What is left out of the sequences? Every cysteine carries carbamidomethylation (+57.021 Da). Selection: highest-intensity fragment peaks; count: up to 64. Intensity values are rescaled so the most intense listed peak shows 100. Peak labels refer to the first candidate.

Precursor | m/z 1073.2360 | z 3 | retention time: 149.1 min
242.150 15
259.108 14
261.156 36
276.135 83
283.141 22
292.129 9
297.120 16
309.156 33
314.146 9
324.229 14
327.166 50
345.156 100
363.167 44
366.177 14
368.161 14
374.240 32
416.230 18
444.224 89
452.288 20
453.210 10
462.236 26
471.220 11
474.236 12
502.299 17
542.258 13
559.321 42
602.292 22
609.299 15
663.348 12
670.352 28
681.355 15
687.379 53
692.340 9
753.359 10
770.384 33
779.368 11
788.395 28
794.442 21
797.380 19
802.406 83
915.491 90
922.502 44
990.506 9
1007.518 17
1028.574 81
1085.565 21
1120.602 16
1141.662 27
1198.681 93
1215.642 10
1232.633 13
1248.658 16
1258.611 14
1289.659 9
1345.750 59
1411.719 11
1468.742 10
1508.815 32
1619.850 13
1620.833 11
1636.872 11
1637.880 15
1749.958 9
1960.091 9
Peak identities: y2 at 261.156, y3 at 374.240, y4 at 502.299, y5 at 559.321, y6 at 687.379, y7 at 802.406, y8 at 915.491, y9 at 1028.574, y10 at 1141.662, y11 at 1198.681, y12 at 1345.750, y13 at 1508.815, y14 at 1636.872, y15 at 1749.958, y17 at 1960.091, b2 at 276.135, b3 at 363.167, b4 at 462.236, b7 at 788.395, b12 at 1258.611, b14 at 1468.742, y6-NH3 at 670.352, y14-NH3 at 1619.850, b2-NH3 at 259.108, b3-H2O at 345.156, b4-H2O at 444.224, b5-NH3 at 542.258, b7-H2O at 770.384, internal-LQ at 242.150, internal-QPG at 283.141, internal-QY at 292.129, internal-PTQ-H2O at 309.156, internal-QGQ at 314.146, internal-PLL at 324.229, internal-PTQ at 327.166, internal-YFG at 368.161, internal-PLLQ at 452.288, internal-PGQTS at 471.220, internal-PTQPGQ at 609.299, y14 isotope at 1637.880
Top hit: FQSVPTQPGQTSPLLQYFGILLDQGQLNK
Est. probability: 99%
Alternatives: n/a
Modified residues: none
Formula: C147H229N37O44
Monoisotopic mass: 3216.6819 Da
Precursor mass error: +1.3 ppm
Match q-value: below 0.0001
Protein match: Clathrin heavy chain (cltca, A0A8P4G7Q3)
Taxon: Dicentrarchus labrax
Precursor neutral mass: 3216.686 Da
Order taken from the database: F1-Q2, P5-Q7, P8-S12, P13-L14, N28-K29

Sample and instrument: Source organism: Dicentrarchus labrax. European seabass juveniles were fed plant-based diets with four dietary methionine levels (0.77%, 1%, 1.36% and 1.66% w/w; 1% is the reference diet) for 85 days in triplicate tanks. Liver proteomes of three fish per tank (nine per diet) were compared by label-free shotgun proteomics to assess the hepatic response to methionine supplementation. Recorded for this sample: material: liver; time: 85 days of feeding. Digest: trypsin. Spectra from Q Exactive.